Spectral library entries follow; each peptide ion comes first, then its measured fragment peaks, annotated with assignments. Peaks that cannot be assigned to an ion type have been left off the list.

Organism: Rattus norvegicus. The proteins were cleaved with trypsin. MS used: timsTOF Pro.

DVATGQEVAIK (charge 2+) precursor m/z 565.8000
271.172 = 0.062 = y5-H2O++
286.139 = 0.201 = b3+
300.154 = 0.053 = internal EVA
331.232 = 0.160 = y3+
335.202 = 0.056 = y6-H2O++
387.188 = 0.044 = b4+
416.174 = 0.109 = internal TGQE
423.238 = 0.122 = y8++
430.305 = 0.068 = y4+
449.752 = 0.074 = y9-H2O++
458.754 = 0.057 = y9++
556.792 = 0.151 = prec-H2O++
559.341 = 0.211 = y5+
687.399 = 0.103 = y6+
701.303 = 0.108 = b7+
727.391 = 0.077 = y7-NH3+
744.417 = 0.819 = y7+
828.448 = 0.091 = y8-NH3+
845.463 = 0.524 = y8+
898.480 = 0.080 = y9-H2O+
916.500 = 1.000 = y9+
How sure: near certain, 99%